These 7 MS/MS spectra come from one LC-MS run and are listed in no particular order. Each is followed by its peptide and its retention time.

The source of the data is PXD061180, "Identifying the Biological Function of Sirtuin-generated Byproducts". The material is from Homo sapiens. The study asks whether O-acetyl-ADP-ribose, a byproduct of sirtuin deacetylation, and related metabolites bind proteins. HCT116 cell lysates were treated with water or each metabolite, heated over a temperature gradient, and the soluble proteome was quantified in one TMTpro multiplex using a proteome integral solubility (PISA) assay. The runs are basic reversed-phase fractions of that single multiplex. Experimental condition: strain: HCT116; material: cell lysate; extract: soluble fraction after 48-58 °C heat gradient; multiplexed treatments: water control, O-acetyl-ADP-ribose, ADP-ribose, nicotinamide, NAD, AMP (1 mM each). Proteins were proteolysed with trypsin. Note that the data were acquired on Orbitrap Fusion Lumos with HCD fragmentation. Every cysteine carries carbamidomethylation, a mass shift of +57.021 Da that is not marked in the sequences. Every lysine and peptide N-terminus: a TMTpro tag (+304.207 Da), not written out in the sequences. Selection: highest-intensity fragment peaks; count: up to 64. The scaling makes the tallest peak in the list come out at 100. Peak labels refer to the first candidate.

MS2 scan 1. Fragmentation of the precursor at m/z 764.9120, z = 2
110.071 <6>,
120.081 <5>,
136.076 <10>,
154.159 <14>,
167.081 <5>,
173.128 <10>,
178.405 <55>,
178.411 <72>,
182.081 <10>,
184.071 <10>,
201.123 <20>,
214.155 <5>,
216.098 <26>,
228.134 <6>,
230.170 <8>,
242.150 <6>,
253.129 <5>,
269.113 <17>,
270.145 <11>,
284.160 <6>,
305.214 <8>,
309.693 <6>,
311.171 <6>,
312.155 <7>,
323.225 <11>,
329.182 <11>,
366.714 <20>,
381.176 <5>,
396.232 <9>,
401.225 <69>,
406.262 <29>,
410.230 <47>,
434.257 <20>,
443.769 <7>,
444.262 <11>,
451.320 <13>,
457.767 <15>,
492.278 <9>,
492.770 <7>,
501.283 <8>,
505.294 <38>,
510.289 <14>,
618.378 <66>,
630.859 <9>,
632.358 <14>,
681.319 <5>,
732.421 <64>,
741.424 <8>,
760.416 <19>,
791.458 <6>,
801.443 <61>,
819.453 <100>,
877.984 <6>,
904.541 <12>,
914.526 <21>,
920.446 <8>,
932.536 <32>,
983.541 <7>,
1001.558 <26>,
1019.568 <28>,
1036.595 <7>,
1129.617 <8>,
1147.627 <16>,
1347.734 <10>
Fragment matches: 136.076 imm Y | 173.128 int SL-CO | 182.081 y(1) | 201.123 int SL | 214.155 int QL-CO | 216.098 int SQ | 228.134 int LN | 242.150 int QL | 269.113 y(2) | 305.214 tag ion | 311.171 int LSQ-H2O | 329.182 int LSQ | 406.262 a(1) | 434.257 b(1) | 505.294 b(2) | 618.378 b(3) | 732.421 b(4) | 791.458 a(5) | 801.443 b(5)-H2O | 819.453 b(5) | 904.541 a(6) | 914.526 b(6)-H2O | 932.536 b(6) | 1001.558 b(7)-H2O | 1019.568 b(7) | 1129.617 b(8)-H2O | 1147.627 b(8) | 1347.734 b(10)
Best match: EALNSLSQLSY
Confidence in the match: 0.99
RT (min): 63.5

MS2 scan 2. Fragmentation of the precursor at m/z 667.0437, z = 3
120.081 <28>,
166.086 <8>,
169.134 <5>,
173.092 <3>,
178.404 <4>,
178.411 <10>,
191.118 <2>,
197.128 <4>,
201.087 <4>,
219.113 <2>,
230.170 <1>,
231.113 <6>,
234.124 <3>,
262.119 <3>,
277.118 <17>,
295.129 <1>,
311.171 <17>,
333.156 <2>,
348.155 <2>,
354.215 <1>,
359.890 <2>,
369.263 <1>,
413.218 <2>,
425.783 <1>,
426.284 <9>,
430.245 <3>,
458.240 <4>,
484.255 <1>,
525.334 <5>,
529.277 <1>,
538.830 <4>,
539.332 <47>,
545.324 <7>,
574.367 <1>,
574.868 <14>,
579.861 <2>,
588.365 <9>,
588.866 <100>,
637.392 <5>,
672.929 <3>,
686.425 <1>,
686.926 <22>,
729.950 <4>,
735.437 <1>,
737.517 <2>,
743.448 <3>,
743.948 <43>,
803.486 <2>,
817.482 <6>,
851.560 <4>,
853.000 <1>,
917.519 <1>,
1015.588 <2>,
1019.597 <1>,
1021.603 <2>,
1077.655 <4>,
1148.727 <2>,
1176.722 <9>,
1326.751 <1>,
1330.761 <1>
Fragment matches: 120.081 imm F | 166.086 y(1) | 169.134 int VP-CO | 173.092 int AE-CO | 191.118 int FA-CO | 197.128 int VP | 201.087 int AE | 219.113 int FA | 234.124 int NF-CO | 262.119 int NF | 277.118 y(2)-H2O | 295.129 y(2) | 311.171 int PVN | 333.156 int NFA | 348.155 y(3)-H2O | 369.263 b(1)^2 | 426.284 b(2)^2 | 458.240 int PVNF | 529.277 int PVNFA | 539.332 b(4)^2 | 579.861 b(5)-H2O^2 | 588.866 b(5)^2 | 637.392 b(6)^2 | 686.926 b(7)^2 | 735.437 b(8)-NH3^2 | 737.517 b(1) | 743.948 b(8)^2 | 817.482 b(9)^2 | 851.560 b(2) | 853.000 b(10)^2 | 917.519 b(11)^2 | 1077.655 b(4) | 1148.727 a(5) | 1176.722 b(5)
Best match: KNPEVPVNFAEF
Confidence in the match: 0.99
RT (min): 73.6

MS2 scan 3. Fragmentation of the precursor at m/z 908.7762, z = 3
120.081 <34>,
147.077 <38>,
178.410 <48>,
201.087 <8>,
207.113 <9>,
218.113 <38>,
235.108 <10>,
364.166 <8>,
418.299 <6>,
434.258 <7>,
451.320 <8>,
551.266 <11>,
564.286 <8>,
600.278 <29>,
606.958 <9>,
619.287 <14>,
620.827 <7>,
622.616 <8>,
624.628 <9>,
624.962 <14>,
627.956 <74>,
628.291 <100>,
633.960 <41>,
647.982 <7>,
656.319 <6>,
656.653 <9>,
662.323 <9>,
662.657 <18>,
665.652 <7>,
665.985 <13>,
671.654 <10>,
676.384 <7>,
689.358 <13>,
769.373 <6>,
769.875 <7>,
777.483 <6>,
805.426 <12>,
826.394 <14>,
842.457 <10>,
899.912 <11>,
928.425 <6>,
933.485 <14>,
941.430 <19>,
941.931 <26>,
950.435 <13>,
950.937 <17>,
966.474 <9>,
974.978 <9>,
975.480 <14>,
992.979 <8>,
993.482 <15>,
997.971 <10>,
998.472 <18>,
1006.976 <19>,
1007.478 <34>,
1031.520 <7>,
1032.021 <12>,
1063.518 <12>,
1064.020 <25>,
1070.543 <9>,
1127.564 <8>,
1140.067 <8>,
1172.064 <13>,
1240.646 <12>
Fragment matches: 120.081 imm F | 147.077 y(1) | 201.087 y(2)-NH3 | 218.113 y(2) | 434.258 b(1) | 564.286 b(7)^2 | 620.827 b(8)^2 | 676.384 b(3) | 689.358 b(9)^2 | 769.373 b(10)^2 | 769.875 b(10)^2+i | 805.426 b(4) | 826.394 b(11)^2 | 899.912 b(12)^2 | 933.485 b(5) | 941.430 b(13)-H2O^2 | 941.931 b(13)-NH3^2 | 950.435 b(13)^2 | 950.937 b(13)^2+i | 997.971 b(14)-H2O^2 | 998.472 b(14)-NH3^2 | 1006.976 b(14)^2 | 1007.478 b(14)^2+i | 1063.518 b(15)^2 | 1064.020 b(15)^2+i | 1070.543 b(6) | 1127.564 b(7) | 1172.064 b(17)-NH3^2 | 1240.646 b(8)
Best match: ELEEQHGIHCNM[+15.9949]TLLFSFAQ
Confidence in the match: 0.99
RT (min): 69.3

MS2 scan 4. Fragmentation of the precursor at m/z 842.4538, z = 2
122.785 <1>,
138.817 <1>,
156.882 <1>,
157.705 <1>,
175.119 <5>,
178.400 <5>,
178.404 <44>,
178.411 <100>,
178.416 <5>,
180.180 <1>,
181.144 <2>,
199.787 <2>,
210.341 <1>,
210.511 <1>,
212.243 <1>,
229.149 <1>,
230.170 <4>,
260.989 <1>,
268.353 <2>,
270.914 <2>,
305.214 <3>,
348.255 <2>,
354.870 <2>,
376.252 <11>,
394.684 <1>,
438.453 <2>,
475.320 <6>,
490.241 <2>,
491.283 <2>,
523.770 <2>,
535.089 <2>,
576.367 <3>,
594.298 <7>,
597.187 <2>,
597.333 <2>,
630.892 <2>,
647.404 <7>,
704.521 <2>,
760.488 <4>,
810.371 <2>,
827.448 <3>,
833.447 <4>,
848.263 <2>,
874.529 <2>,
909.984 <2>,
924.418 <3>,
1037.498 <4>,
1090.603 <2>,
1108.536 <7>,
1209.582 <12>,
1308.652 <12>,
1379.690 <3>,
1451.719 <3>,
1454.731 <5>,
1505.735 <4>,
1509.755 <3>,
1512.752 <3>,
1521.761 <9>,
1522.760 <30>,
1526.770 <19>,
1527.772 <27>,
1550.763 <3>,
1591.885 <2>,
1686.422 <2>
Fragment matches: 175.119 y(1) | 305.214 tag ion | 348.255 a(1) | 376.252 b(1) | 475.320 b(2) | 490.241 y(4)-NH3 | 576.367 b(3) | 594.298 y(5) | 647.404 b(4) | 760.488 b(5) | 810.371 y(7) | 833.447 precursor-H2O^2 | 874.529 b(6) | 924.418 y(8) | 1037.498 y(9) | 1090.603 b(8) | 1108.536 y(10) | 1209.582 y(11) | 1308.652 y(12)
Best match: AVTALNSESNFAR
Confidence in the match: 0.99
RT (min): 26.6

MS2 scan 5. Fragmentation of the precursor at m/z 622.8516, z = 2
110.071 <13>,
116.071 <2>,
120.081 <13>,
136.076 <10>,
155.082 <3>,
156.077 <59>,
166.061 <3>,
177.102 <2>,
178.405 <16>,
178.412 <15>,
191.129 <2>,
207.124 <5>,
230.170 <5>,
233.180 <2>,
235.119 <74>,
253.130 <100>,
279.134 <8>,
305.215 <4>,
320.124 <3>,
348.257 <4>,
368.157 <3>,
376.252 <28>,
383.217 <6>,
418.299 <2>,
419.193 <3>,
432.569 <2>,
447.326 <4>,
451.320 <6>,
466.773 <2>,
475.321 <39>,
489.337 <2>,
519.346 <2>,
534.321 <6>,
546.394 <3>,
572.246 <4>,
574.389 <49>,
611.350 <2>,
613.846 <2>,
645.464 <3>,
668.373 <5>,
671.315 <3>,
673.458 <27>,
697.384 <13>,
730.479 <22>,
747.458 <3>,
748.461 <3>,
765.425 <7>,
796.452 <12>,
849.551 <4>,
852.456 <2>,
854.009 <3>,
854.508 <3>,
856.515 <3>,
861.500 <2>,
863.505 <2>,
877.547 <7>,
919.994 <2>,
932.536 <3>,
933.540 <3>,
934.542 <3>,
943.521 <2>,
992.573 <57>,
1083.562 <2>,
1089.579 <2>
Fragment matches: 110.071 imm H | 120.081 imm F | 156.077 y(1) | 235.119 y(2)-H2O | 253.130 y(2) | 305.215 tag ion | 320.124 int GFD | 348.257 a(1) | 368.157 y(3) | 376.252 b(1) | 419.193 int VGFD | 447.326 a(2) | 475.321 b(2) | 546.394 a(3) | 572.246 y(5) | 574.389 b(3) | 613.846 precursor-H2O^2 | 645.464 a(4) | 671.315 y(6) | 673.458 b(4) | 730.479 b(5) | 849.551 a(6) | 877.547 b(6) | 992.573 b(7)
Best match: AVVVGFDPH
Confidence in the match: 0.99
RT (min): 40.1

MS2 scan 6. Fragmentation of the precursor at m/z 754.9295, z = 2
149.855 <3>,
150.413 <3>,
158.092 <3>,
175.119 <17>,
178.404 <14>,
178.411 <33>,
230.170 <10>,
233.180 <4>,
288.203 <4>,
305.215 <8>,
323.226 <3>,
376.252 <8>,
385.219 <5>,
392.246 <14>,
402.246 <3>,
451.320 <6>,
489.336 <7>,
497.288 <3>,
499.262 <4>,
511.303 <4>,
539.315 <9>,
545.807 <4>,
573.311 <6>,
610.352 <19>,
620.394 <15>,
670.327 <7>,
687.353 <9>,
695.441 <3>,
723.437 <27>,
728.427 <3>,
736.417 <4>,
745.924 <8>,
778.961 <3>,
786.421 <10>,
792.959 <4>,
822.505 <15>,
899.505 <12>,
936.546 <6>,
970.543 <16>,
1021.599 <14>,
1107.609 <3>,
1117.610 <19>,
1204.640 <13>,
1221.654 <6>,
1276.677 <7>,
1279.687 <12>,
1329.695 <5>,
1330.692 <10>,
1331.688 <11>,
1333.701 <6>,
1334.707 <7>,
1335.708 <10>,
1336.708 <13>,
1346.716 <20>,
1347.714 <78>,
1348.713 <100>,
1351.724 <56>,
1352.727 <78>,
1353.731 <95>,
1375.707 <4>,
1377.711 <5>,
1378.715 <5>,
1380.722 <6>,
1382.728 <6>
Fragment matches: 158.092 y(1)-NH3 | 175.119 y(1) | 288.203 y(2) | 305.215 tag ion | 385.219 y(3)-NH3 | 392.246 b(1) | 402.246 y(3) | 499.262 y(4)-NH3 | 539.315 b(2) | 573.311 y(5) | 610.352 b(3) | 670.327 y(6)-NH3 | 687.353 y(6) | 695.441 a(4) | 723.437 b(4) | 745.924 precursor-H2O^2 | 786.421 y(7) | 822.505 b(5) | 899.505 y(8) | 936.546 b(6) | 970.543 y(9) | 1107.609 b(8) | 1117.610 y(10) | 1221.654 b(9)
Best match: SFALVNGNNIR
Confidence in the match: 0.99
RT (min): 38.5

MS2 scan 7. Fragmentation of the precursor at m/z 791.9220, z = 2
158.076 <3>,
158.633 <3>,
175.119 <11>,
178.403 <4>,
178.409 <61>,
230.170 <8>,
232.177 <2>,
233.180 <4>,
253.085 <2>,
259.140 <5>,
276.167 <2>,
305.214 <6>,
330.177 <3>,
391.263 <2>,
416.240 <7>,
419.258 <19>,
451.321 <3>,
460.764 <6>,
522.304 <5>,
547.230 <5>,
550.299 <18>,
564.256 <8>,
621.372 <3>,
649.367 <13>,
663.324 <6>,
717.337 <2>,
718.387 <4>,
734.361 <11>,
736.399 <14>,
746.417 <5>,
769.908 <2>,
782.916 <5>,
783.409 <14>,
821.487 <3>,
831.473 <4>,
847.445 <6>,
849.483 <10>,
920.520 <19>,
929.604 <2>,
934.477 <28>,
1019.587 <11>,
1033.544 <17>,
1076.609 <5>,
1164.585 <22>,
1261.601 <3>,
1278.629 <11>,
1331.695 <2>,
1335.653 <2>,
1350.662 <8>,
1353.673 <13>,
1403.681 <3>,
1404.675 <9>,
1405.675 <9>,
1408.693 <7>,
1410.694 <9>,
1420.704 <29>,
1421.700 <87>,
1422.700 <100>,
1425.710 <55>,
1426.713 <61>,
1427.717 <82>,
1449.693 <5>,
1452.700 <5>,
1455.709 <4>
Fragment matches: 175.119 y(1) | 259.140 y(2)-NH3 | 276.167 y(2) | 305.214 tag ion | 330.177 y(3)-NH3 | 391.263 a(1) | 419.258 b(1) | 522.304 a(2) | 547.230 y(5)-NH3 | 550.299 b(2) | 564.256 y(5) | 621.372 a(3) | 649.367 b(3) | 663.324 y(6) | 717.337 y(7)-NH3 | 718.387 b(4)-H2O | 734.361 y(7) | 736.399 b(4) | 782.916 precursor-H2O^2 | 783.409 precursor-NH3^2 | 821.487 a(5) | 831.473 b(5)-H2O | 847.445 y(8) | 849.483 b(5) | 920.520 b(6) | 934.477 y(9) | 1019.587 b(7) | 1033.544 y(10) | 1076.609 b(8) | 1164.585 y(11)
Best match: NMVSIAVGCATR
Confidence in the match: 0.99
RT (min): 40.1